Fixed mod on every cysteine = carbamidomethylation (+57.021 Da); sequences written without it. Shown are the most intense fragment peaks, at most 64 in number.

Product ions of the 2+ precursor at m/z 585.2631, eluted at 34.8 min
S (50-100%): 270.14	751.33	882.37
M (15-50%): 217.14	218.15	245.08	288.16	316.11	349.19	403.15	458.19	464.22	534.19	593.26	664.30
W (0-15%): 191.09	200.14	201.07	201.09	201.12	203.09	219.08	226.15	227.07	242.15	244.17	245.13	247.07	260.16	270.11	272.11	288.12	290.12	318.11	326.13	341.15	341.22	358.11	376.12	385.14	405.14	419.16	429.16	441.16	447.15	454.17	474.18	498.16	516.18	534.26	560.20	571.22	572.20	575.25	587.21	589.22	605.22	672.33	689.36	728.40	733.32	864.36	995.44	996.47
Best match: SSLMSAEDMAK - 99%
Modifications: none
Calculated mass: 1168.5104 Da
Precursor mass error: +1.1 ppm
Share of listed intensity explained: 79%
Cleavages seen: 8 of 10
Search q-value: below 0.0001
From protein: I/6 autoantigen-like protein (LMXM_22_1460, E9AVX8)
Organism: Leishmania mexicana
Measured neutral mass: 1168.512 Da
Order taken from the database: A10-K11
Assigned peaks: 751.33 = y7, 270.14 = b3-H2O, 882.37 = y8, 349.19 = y3, 403.15 = internal SAED, 464.22 = y4, 218.15 = y2, 316.11 = internal AED, 664.30 = y6, 217.14 = internal LM-CO, 288.16 = b3, 593.26 = y5, 245.08 = internal ED, 219.08 = internal MS, 288.12 = internal SAE, 247.07 = internal DM, 272.11 = internal MSA-H2O, 201.12 = y2-NH3, 358.11 = internal EDM-H2O, 201.09 = internal AE, 376.12 = internal EDM, 995.44 = y9, 318.11 = internal DMA, 290.12 = internal MSA, 864.36 = y8-H2O, 733.32 = y7-H2O, 575.25 = y5-H2O, 245.13 = internal LM, 227.07 = internal ED-H2O, 419.16 = internal MSAE, 201.07 = internal MS-H2O, 203.09 = internal MA, 200.14 = y2-H2O, 260.16 = a3, 191.09 = internal MS-CO

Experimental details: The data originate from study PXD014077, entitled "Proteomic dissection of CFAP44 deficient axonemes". Species sampled: Leishmania mexicana MHOM/GT/2001/U1103. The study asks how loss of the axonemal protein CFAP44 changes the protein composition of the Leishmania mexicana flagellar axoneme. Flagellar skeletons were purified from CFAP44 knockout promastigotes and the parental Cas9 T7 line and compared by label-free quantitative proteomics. Experimental condition: strain: MHOM/GT/2001/U1103 Cas9 T7; material: flagellar skeletons (axonemes) of promastigotes; genotype: parental (Cas9 T7); extract: detergent- and salt-insoluble flagellar skeleton fraction. Protease used: trypsin. MS instrument: Q Exactive | fragmentation: HCD.